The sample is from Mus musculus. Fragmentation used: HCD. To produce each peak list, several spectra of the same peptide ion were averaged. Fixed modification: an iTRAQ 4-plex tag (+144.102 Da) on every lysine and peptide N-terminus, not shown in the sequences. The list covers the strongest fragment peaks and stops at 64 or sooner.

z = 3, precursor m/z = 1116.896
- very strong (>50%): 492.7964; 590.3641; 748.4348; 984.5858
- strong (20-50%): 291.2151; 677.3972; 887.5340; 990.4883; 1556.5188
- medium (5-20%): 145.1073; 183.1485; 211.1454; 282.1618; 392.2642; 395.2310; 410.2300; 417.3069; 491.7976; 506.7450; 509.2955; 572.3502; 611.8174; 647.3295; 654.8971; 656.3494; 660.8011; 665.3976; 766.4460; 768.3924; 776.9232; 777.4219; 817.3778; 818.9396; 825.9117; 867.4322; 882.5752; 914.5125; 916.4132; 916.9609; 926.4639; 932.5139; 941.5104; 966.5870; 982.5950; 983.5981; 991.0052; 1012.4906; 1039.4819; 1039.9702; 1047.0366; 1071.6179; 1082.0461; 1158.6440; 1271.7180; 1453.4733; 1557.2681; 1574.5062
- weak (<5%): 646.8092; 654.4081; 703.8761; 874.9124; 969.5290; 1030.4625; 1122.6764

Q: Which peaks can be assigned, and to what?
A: 291.22 (y1 +K), 392.26 (y2 +T), 590.36 (y4 +PT), 677.40 (y5 +S), 887.53 (y7 +PL), 984.59 (y8 +P), 492.80 (y8^2+), 1071.62 (y9 +S), 1158.64 (y10 +S), 1271.72 (y11 +L), 410.23 (b2 +HQ), 509.30 (b3 +V), 665.40 (b4 +R), 660.80 (b9^2+), 817.38 (b12^2+ +ALE), 874.91 (b13^2+ +D), 1039.48 (b16^2+ +TVE), 572.35 (y4-H2O), 966.59 (y8-H2O), 748.43 (b5-H3PO4), 1012.49 (b7-H3PO4), 506.75 (b7-H3PO4^2+), 611.82 (b9-H3PO4^2+), 647.33 (b10-H3PO4^2+), 703.88 (b11-H3PO4^2+), 768.39 (b12-H3PO4^2+), 825.91 (b13-H3PO4^2+), 916.41 (b14-H2O^2+), 990.49 (b16-H3PO4^2+), 1030.46 (b16-H2O^2+), 1047.04 (b17-H3PO4^2+), 183.15 (internal-PL-CO), 211.15 (internal-PL), 395.23 (internal-SPPL), 145.11 (tag ion), 991.01 (b16-H3PO4^2+ isotope), 1039.97 (b16^2+ isotope)

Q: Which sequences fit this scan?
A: HQVRT[+79.9663]PS[+79.9663]PLALEDTVELSSPPLSPTTK (secure, 99%)

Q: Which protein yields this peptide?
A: Lymphocyte-specific protein 1 (Lsp1, P19973), residues 162 to 188.

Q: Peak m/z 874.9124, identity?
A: It is b13^2+ at m/z 874.9124: the first 13 residues (HQVRTPSPLALED), charge 2+.

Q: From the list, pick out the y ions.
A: y1, y2, y4, y5, y7, y8, y9, y10 and y11.